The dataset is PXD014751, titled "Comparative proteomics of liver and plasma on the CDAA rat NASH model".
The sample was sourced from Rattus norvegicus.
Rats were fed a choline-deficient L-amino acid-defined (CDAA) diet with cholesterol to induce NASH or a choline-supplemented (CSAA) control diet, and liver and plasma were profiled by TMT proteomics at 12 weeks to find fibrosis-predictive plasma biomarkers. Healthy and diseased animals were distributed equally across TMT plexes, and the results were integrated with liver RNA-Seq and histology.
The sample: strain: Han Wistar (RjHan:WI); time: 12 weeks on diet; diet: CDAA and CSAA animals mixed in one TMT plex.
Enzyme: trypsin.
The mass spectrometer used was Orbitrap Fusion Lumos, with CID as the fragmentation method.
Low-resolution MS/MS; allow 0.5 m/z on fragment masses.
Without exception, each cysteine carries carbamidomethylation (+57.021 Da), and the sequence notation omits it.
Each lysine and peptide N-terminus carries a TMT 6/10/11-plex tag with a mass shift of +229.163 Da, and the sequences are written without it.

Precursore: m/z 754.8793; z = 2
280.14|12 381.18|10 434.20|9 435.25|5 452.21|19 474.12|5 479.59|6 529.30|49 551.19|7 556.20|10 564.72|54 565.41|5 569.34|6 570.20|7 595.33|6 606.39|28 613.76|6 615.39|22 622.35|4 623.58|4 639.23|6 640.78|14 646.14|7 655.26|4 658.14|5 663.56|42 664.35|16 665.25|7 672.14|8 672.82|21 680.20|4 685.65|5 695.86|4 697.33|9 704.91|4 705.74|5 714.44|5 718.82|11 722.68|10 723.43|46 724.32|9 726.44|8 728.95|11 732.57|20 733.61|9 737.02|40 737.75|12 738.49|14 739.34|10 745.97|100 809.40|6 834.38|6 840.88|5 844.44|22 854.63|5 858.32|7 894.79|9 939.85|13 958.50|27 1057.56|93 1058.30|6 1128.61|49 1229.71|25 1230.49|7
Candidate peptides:
- ASNNDLNVATNF	0.90
Precursor mass error: -1.9 ppm | Explained intensity: 37% | Protein match: Ubiquitin-associated domain-containing protein 2 (Ubac2, F7FKE7) | Residues: 342-353 | Specificity: one end was not made by the enzyme | Residues whose order the peaks leave open: A1-L6, N11-F12
Matched peaks: 745.97: precursor-H2O++; 1057.56: b(8); 1128.61: b(9); 958.50: b(7); 1229.71: b(10); 844.44: b(6); 452.21: y(4); 280.14: y(2); 381.18: y(3); 434.20: y(4)-H2O; 551.19: y(5); 714.44: b(5)-NH3